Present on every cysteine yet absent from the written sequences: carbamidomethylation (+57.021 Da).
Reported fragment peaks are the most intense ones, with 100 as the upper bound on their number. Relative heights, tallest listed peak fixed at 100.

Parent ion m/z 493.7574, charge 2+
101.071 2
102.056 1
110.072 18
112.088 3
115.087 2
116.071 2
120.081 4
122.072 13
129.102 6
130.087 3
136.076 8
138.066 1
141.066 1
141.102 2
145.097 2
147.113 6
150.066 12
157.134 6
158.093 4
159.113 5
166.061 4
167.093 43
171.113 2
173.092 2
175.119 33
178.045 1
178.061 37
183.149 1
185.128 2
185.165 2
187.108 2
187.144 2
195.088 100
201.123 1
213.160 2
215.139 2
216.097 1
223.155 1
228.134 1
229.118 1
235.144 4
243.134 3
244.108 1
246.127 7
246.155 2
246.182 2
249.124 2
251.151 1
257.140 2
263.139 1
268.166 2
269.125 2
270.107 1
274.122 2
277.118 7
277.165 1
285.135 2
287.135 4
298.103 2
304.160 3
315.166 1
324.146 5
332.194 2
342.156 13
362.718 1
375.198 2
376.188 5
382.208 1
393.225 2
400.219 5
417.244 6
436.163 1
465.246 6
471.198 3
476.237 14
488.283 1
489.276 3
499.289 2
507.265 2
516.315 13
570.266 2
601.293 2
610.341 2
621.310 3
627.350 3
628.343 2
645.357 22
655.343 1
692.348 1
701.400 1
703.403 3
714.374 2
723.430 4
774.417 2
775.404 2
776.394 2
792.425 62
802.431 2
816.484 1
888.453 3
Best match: GHFEVLER (prob. 99%)
Elemental formula: C44H67N13O13
Precursor error: +2.1 ppm
Share of listed intensity explained: 64%
Bonds covered: 7 of 7
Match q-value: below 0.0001
Organism: Chlamydomonas reinhardtii
Observed mass: 985.500 Da
Peaks accounted for:
ion	m/z
b(2)	195.088
y(6)	792.425
a(2)	167.093
y(1)	175.119
y(5)	645.357
immonium H	110.072
y(4)	516.315
b(3)	342.156
internal-FE	277.118
y(7)^2	465.246
y(3)	417.244
internal-FEV	376.188
y(3)-NH3	400.219
b(3)-H2O	324.146
immonium F	120.081
y(2)-NH3	287.135
y(1)-NH3	158.093
internal-LE	243.134
y(2)	304.160
immonium R-NH3	112.088
y(5)-H2O	627.350
b(4)	471.198
internal-HF	285.135
internal-LE-CO	215.139
internal-HF-CO	257.140
internal-FE-CO	249.124
internal-VL-CO	185.165
b(5)	570.266
internal-VL	213.160
y(6)-H2O	774.417
y(4)-NH3	499.289
y(6)-NH3	775.404
internal-EV-CO	201.123
immonium E	102.056
internal-EV	229.118

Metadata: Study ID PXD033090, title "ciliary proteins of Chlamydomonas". The sample comes from Chlamydomonas reinhardtii. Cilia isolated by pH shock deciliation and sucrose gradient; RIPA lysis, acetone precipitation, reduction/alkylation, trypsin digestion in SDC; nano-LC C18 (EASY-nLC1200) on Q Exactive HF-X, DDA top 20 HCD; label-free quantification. The sample: strain: 21gr (CC-1690, mt+); genotype: wild type; material: cilia. Cleaved with trypsin. Fragmentation type: HCD.